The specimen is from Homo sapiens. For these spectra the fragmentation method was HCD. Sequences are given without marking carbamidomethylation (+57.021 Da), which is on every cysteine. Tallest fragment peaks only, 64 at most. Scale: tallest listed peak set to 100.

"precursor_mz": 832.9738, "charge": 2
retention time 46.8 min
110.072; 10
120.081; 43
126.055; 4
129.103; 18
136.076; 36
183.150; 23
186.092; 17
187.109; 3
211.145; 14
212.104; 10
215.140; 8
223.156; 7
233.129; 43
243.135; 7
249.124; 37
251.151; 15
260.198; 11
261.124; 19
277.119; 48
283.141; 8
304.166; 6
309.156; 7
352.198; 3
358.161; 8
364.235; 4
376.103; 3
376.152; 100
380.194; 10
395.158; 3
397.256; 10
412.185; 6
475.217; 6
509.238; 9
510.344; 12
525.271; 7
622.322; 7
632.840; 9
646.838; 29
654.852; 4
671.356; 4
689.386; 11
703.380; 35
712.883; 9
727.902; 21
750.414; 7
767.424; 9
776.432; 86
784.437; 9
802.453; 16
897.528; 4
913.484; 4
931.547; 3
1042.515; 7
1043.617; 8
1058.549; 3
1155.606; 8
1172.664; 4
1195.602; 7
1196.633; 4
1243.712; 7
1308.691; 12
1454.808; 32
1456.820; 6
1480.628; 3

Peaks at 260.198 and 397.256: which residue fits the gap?
That is a gap of 137.058, so it matches histidine (H) (residue mass 137.059).

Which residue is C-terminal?
Residue: lysine (K).

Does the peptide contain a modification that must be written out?
No modifications to list.

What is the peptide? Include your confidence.
#1 IPPNAELKYELHLK (confident, 99%)

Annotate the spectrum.
260.198 [y2] | 397.256 [y3] | 510.344 [y4] | 802.453 [y6] | 1043.617 [y8] | 1172.664 [y9] | 1243.712 [y10] | 1454.808 [y12] | 727.902 [y12(2+)] | 776.432 [y13(2+)] | 211.145 [b2] | 622.322 [b6] | 1155.606 [b10] | 703.380 [b12(2+)] | 129.103 [y1-H2O] | 784.437 [y6-H2O] | 767.424 [y13-H2O(2+)] | 183.150 [a2] | 283.141 [int(PNA)] | 309.156 [int(PPN)] | 364.235 [int(LHL)] | 380.194 [int(ELH)] | 412.185 [int(PNAE)] | 509.238 [int(PPNAE)] | 525.271 [int(PNAEL)] | 110.072 [H immonium] | 136.076 [Y immonium]